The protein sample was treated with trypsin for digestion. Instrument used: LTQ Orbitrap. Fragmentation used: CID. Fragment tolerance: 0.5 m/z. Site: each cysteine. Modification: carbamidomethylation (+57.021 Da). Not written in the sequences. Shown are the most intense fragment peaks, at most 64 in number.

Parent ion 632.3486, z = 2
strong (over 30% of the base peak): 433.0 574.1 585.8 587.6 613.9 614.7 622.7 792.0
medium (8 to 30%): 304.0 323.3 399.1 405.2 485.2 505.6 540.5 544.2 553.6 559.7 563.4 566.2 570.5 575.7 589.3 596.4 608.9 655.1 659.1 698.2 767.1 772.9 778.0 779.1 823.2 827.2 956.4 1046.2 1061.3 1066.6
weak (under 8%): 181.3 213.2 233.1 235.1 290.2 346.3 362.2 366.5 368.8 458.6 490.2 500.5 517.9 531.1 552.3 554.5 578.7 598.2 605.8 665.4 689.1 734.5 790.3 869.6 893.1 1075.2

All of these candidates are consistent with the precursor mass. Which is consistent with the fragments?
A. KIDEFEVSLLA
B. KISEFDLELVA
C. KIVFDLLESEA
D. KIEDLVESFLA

D

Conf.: 98%
Peak identities: 566.2 is y5, 587.6 is b10²⁺, 665.4 is y6, 698.2 is b6, 827.2 is b7, 893.1 is y8, 1061.3 is b9